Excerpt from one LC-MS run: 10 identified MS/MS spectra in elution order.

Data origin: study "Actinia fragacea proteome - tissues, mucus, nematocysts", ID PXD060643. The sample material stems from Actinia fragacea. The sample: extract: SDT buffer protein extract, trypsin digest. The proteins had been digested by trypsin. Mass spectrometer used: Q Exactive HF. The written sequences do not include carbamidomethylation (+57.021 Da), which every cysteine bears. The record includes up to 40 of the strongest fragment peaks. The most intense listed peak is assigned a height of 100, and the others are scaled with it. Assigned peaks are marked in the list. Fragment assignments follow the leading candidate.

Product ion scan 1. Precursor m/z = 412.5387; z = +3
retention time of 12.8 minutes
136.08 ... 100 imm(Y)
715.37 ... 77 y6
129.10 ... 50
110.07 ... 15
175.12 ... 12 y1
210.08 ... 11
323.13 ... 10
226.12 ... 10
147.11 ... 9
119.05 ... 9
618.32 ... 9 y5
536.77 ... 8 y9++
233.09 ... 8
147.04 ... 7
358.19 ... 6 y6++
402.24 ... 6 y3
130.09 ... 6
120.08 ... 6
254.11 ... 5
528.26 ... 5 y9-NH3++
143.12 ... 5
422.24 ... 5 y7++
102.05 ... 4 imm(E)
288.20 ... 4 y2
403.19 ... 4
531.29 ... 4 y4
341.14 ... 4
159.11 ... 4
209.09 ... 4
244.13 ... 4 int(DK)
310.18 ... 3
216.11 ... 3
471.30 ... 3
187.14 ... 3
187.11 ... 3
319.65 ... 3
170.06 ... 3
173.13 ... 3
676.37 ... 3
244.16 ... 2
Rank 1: YNDKPSENIR
Confidence: 99%
Mods: none
Intensity explained: 56%
Neutral mass: 1234.594 Da
Residues the ladder does not order: N2-D3

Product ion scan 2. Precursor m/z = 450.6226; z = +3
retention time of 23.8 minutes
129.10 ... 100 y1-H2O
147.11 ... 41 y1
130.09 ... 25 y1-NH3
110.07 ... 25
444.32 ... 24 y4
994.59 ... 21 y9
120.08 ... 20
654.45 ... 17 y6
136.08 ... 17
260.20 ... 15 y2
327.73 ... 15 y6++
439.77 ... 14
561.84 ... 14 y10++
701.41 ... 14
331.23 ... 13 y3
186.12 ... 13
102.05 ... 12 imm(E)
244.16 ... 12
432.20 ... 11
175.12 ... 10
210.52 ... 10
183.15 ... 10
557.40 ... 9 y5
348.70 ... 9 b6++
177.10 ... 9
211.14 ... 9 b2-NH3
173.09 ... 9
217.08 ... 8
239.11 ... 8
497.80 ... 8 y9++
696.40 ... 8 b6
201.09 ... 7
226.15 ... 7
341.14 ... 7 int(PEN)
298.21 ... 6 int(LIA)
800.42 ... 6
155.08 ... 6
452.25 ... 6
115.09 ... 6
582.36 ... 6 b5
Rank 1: VKKPENPLIAIK
Confidence: 99%
Mods: none
Intensity explained: 61%
Neutral mass: 1348.846 Da
Residues the ladder does not order: V1-K2, P4-E5

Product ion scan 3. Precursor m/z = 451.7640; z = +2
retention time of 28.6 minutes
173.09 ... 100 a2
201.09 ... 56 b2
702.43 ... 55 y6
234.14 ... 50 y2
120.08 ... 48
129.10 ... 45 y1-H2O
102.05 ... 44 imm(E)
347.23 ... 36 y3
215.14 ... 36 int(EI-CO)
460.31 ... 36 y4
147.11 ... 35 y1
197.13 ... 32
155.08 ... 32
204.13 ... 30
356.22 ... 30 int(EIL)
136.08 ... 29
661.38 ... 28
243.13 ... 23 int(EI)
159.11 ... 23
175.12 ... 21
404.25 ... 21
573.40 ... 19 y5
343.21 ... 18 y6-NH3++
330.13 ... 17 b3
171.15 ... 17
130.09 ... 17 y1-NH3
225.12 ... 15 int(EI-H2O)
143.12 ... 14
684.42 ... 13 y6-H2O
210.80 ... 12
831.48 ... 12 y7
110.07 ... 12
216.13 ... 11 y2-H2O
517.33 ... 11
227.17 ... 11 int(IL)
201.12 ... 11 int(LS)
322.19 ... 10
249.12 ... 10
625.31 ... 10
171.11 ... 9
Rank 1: AEEILLSK
Confidence: 99%
Mods: none
Intensity explained: 65%
Neutral mass: 901.513 Da
Residues the ladder does not order: none

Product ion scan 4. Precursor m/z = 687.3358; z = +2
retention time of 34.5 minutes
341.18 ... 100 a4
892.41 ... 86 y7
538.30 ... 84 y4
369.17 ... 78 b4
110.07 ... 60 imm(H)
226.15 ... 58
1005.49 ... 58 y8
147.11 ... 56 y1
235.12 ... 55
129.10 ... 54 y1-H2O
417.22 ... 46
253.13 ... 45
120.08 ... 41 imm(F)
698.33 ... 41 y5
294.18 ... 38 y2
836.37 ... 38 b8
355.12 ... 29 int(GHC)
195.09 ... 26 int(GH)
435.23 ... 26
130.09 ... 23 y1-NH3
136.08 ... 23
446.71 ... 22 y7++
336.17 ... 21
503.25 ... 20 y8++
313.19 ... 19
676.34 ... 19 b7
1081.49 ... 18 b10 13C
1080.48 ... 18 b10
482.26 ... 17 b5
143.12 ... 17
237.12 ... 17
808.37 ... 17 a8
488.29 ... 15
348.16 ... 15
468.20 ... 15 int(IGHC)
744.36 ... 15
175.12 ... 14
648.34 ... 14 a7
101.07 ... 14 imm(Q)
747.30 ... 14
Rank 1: [-17.0265]-QSAVIGHCPFFK
Confidence: 99%
Mods: cyclisation to pyroglutamate on the N-terminus
Intensity explained: 71%
Neutral mass: 1372.657 Da
Residues the ladder does not order: Q1-V4, G6-H7, P9-F10

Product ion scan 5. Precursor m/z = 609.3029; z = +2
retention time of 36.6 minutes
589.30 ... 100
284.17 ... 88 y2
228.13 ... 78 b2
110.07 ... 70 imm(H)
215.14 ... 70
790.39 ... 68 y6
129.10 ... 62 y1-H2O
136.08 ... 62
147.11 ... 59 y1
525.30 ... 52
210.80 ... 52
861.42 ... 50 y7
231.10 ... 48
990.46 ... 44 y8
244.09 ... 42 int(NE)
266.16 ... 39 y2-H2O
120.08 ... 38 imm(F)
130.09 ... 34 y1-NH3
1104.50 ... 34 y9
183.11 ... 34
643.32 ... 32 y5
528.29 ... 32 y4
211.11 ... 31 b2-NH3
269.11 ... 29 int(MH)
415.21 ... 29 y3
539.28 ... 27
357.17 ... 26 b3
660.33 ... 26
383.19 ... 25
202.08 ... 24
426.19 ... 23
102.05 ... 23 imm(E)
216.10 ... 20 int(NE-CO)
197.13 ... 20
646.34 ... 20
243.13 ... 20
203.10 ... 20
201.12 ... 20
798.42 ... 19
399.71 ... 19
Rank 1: INEAFDLMHK
Confidence: 99%
Mods: none
Intensity explained: 58%
Neutral mass: 1216.591 Da
Residues the ladder does not order: none

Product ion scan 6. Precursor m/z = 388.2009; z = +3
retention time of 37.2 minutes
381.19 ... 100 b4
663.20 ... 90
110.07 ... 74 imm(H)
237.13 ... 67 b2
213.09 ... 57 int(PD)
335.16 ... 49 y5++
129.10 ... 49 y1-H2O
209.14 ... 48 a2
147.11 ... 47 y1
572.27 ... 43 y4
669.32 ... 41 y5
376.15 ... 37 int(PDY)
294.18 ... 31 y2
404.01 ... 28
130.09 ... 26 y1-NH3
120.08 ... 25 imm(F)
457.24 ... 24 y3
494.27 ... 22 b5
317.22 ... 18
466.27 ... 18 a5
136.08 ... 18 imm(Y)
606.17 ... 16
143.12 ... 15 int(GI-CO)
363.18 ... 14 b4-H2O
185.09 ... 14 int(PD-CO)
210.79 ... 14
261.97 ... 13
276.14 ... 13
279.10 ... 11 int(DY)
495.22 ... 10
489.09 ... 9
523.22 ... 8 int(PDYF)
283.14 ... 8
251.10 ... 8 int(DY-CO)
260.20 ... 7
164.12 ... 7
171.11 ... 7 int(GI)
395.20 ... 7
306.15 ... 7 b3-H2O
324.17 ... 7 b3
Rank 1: HVSGIPDYFK
Confidence: 99%
Mods: none
Intensity explained: 78%
Neutral mass: 1161.581 Da
Residues the ladder does not order: H1-V2

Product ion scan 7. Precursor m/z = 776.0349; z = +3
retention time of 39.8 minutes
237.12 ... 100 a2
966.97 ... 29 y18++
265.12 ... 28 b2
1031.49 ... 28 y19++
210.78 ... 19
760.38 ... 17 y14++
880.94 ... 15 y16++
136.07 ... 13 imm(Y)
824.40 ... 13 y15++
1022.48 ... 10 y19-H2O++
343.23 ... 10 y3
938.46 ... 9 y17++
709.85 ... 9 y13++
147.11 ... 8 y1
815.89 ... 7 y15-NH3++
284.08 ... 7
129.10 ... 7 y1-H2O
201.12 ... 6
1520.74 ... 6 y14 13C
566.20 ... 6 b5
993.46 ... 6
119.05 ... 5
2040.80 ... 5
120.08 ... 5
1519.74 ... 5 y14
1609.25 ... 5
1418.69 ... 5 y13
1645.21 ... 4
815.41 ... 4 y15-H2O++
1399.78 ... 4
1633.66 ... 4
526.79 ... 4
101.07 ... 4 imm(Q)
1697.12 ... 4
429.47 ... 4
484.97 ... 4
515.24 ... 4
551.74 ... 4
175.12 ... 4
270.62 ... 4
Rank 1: TYEGDIQTGSTELDRETSPVK
Confidence: 90%
Mods: none
Intensity explained: 77%
Neutral mass: 2325.083 Da
Residues the ladder does not order: T1-Y2, G9-S18, P19-V20

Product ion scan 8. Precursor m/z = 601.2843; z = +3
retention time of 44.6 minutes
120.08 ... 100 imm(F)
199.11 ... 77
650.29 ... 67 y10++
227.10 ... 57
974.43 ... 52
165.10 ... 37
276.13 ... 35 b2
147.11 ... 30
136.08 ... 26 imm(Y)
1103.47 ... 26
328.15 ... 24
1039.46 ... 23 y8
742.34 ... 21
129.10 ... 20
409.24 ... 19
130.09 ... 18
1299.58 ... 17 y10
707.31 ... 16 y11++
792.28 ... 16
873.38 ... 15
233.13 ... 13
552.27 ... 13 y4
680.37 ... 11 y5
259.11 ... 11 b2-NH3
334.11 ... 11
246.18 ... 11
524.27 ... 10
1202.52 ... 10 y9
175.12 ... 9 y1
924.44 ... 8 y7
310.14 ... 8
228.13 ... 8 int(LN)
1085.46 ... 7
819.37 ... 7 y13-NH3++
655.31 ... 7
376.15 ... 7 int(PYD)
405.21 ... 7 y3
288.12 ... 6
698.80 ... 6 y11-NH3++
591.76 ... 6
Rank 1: FQLNPYDEDKFTER
Confidence: 99%
Mods: none
Intensity explained: 44%
Neutral mass: 1800.831 Da
Residues the ladder does not order: F1-Q2, E8-D9, T12-E13

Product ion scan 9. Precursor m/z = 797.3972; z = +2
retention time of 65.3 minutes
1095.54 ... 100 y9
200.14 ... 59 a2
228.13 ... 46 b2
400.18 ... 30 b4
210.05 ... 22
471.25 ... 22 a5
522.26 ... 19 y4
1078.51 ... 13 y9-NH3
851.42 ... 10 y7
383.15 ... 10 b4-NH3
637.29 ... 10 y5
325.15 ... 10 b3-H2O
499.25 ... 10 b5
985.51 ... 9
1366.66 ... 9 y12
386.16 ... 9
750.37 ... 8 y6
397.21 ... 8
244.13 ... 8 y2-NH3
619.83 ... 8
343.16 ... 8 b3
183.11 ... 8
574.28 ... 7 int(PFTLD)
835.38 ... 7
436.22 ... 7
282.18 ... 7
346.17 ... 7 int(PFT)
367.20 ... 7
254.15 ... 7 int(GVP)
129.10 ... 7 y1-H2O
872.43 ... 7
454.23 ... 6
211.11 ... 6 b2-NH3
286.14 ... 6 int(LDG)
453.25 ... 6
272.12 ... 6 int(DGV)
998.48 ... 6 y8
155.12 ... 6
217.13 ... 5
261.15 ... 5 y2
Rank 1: NLDGVPFTLDNFNK
Confidence: 99%
Mods: none
Intensity explained: 78%
Neutral mass: 1592.780 Da
Residues the ladder does not order: N1-L2, N11-F12, N13-K14

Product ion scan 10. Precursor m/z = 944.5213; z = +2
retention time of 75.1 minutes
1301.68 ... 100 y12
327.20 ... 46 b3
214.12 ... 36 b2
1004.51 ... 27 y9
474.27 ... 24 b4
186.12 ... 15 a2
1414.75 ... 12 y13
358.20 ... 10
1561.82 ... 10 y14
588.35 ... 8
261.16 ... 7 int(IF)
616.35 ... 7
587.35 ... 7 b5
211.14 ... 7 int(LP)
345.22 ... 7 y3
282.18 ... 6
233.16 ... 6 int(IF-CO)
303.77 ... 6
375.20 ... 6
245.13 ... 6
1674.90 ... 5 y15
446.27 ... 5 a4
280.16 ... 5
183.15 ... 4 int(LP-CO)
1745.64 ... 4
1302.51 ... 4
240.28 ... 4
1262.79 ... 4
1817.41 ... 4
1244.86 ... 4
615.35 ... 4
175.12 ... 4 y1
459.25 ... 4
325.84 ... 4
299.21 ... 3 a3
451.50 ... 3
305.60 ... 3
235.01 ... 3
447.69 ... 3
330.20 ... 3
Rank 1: NVIFLPSLPVNSFDVAR
Confidence: 90%
Mods: none
Intensity explained: 76%
Neutral mass: 1887.028 Da
Residues the ladder does not order: N1-V2, P6-L8, P9-D14, V15-A16